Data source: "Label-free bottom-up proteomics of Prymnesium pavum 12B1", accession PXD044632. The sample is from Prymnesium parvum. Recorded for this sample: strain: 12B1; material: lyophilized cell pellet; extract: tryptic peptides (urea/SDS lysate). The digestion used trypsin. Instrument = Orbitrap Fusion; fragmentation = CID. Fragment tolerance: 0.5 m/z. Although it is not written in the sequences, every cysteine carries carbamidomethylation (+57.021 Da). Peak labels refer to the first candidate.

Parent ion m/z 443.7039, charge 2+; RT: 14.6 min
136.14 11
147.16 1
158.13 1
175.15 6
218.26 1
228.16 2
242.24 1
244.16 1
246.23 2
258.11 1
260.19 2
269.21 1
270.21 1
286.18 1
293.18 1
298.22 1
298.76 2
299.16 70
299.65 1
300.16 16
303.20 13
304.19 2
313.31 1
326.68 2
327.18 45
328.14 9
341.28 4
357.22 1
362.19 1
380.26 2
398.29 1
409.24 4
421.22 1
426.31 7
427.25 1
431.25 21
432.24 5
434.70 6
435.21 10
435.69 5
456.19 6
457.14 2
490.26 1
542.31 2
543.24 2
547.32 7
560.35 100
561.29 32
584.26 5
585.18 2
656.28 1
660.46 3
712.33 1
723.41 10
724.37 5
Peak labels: 175.15 [y1]; 228.16 [y2-H2O]; 299.16 [a2]; 303.20 [y3]; 327.18 [b2]; 431.25 [y4]; 432.24 [y4 isotope]; 434.70 [parent-H2O++]; 456.19 [b3]; 457.14 [b3 isotope]; 542.31 [y5-H2O]; 560.35 [y5]; 561.29 [y5 isotope]; 584.26 [b4]; 585.18 [b4 isotope]; 723.41 [y6]; 724.37 [y6 isotope]
Interpretation: YYEQGAR, probability 99%
Molecular formula: C39H55N11O13
Precursor mass error: -5.4 ppm
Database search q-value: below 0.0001
From protein: Fructose-bisphosphate aldolase (AB1Y20_009812, A0AB34K5M0)
Protein positions: 169-175
Taxon: Prymnesium parvum
Neutral mass: 885.393 Da